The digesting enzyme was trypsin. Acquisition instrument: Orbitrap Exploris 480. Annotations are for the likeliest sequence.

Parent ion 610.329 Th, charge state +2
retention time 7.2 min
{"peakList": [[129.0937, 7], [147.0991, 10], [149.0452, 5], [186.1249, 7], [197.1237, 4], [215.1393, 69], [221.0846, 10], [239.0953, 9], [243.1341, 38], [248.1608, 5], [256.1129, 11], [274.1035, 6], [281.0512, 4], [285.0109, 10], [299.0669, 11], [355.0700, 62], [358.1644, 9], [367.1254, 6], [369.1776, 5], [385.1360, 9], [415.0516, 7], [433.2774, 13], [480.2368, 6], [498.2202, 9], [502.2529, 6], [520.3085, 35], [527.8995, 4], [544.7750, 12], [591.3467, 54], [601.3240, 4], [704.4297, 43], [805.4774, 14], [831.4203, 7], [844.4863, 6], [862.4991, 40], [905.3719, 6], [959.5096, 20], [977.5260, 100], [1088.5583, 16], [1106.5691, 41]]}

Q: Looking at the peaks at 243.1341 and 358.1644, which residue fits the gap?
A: The gap equals 115.0303 and corresponds to aspartate (D), which has a residue mass of 115.0269.

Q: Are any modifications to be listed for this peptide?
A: Yes, report carbamidomethylation on K9.

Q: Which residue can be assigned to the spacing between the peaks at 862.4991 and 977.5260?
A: The spacing comes out at 115.0269. That corresponds to aspartate (D), residue mass 115.0269.

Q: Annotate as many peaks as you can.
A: 248.1608 y2, 433.2774 y3, 520.3085 y4, 591.3467 y5, 704.4297 y6, 805.4774 y7, 862.4991 y8, 977.5260 y9, 1106.5691 y10, 243.1341 b2, 358.1644 b3, 844.4863 y8-H2O, 959.5096 y9-H2O, 1088.5583 y10-H2O, 498.2202 b5-H2O, 215.1393 a2, 601.3240 p-H2O(2+), 274.1035 internal DGT

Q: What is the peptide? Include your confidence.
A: {"IEDGTLASK[Carbamidomethyl]TK": "fairly high"}